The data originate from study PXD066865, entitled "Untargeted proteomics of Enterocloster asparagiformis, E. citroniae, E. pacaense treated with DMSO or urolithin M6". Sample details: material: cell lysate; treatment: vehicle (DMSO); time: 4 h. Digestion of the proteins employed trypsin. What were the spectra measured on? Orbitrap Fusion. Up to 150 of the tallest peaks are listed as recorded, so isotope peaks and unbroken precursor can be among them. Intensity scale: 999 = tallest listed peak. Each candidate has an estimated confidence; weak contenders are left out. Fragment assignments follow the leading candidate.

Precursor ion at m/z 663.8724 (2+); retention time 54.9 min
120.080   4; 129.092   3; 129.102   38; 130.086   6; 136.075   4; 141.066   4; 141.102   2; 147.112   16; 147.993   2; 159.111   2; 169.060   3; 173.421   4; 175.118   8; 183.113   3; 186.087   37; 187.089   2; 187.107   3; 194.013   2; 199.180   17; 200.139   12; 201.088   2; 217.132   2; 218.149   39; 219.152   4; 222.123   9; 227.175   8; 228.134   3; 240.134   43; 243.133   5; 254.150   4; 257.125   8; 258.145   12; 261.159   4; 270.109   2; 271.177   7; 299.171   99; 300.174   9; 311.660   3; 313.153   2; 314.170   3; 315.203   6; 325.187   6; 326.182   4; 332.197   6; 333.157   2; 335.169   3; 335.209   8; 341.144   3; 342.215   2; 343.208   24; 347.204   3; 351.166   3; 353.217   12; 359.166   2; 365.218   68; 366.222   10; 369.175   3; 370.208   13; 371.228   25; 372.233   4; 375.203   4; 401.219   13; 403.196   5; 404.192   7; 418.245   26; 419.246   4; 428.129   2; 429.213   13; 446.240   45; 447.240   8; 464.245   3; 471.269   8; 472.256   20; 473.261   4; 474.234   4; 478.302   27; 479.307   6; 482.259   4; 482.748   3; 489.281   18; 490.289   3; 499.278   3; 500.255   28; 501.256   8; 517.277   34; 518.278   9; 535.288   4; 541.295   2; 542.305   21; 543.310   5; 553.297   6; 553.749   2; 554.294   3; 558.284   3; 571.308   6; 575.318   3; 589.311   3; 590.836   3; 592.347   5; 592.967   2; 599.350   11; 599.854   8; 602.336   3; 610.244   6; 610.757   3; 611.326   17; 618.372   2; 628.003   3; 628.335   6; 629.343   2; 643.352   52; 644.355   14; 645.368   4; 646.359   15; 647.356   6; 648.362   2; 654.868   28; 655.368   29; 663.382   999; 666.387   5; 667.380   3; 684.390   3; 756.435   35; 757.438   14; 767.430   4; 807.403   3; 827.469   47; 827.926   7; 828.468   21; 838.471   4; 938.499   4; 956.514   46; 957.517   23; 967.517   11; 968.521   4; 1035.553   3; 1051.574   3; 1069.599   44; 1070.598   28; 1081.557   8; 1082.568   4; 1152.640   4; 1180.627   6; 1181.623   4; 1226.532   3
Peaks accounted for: {"175.118": "y1 +R", "343.208": "y3 +PA", "471.269": "y4 +Q", "542.305": "y5 +A", "643.352": "y6 +T", "756.435": "y7 +L", "827.469": "y8 +A", "956.514": "y9 +E", "1069.599": "y10 +L", "599.350": "y11^2 +K", "258.145": "b2 +EK", "371.228": "b3 +L", "571.308": "b5 +EA", "684.390": "b6 +L", "541.295": "b10^2", "326.182": "y3-17", "370.208": "y7-17^2", "938.499": "y9-18", "590.836": "y11-17^2", "240.134": "b2-18", "353.217": "b3-18", "482.259": "b4-18", "553.297": "b5-18", "666.387": "b6-18", "767.430": "b7-18", "838.471": "b8-18", "967.517": "b9-17", "543.310": "a5", "654.868": "precursor-18^2", "314.170": "LEA internal", "372.233": "b3 M+1", "599.854": "y11^2 M+1", "644.355": "y6 M+1", "655.368": "precursor-18^2 M+1", "757.438": "y7 M+1", "828.468": "y8 M+1", "957.517": "y9 M+1", "968.521": "b9-17 M+1", "1070.598": "y10 M+1"}
Suggested sequence: EKLEALTAQPAR
Confidence: confident, 99%
Monoisotopic mass: 1325.7303 Da; Precursor error: -0.1 ppm; Explained intensity: 25%; Bond coverage: 11 of 11; From protein: Glycosyl hydrolase family 65 central catalytic domain protein (CLOSTASPAR_01595, C0CX74); Organism: [Clostridium] asparagiforme; Precursor neutral mass: 1325.730 Da; Order not fixed by the main ion series: none